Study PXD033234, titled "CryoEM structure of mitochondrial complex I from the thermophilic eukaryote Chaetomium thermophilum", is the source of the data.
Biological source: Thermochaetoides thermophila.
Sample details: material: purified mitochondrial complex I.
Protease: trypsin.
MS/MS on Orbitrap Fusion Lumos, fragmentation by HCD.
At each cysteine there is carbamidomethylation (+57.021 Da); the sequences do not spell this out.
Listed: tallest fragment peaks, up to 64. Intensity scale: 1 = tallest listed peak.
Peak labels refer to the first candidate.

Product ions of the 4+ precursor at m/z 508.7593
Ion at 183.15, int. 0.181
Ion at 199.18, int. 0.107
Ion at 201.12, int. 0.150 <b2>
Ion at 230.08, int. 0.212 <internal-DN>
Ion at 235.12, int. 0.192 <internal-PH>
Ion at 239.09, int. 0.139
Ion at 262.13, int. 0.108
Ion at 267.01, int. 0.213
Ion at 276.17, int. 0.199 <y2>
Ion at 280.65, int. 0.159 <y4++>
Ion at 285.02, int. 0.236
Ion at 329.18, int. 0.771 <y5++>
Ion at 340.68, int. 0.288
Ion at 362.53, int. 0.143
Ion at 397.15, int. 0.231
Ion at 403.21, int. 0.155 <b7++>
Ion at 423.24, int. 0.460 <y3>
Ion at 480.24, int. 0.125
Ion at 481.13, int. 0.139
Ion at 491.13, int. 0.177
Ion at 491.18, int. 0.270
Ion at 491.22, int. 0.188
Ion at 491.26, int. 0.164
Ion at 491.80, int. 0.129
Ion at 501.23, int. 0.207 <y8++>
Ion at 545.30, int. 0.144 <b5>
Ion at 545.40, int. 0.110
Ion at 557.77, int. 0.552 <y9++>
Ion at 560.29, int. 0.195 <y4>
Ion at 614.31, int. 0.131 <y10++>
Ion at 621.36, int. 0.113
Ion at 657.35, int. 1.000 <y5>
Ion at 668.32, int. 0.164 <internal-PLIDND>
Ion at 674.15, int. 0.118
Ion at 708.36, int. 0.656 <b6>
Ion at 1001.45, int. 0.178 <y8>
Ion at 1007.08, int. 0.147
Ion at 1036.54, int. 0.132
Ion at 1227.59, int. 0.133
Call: TVKTDYPLIDNDPHFTR
Confidence: very strong, 99%
Competing matches: nothing close
Modifications: none; Chemical formula: C91H138N24O29; Theoretical neutral mass: 2031.0062 Da; Backbone bonds with an ion: 10 of 16; Protein match: NADH-ubiquinone oxidoreductase-like protein (CTHT_0011100, G0S0S8); Observed mass: 2031.008 Da; Order taken from the database: T1-V2, K3-D5, D10-D12, T16-R17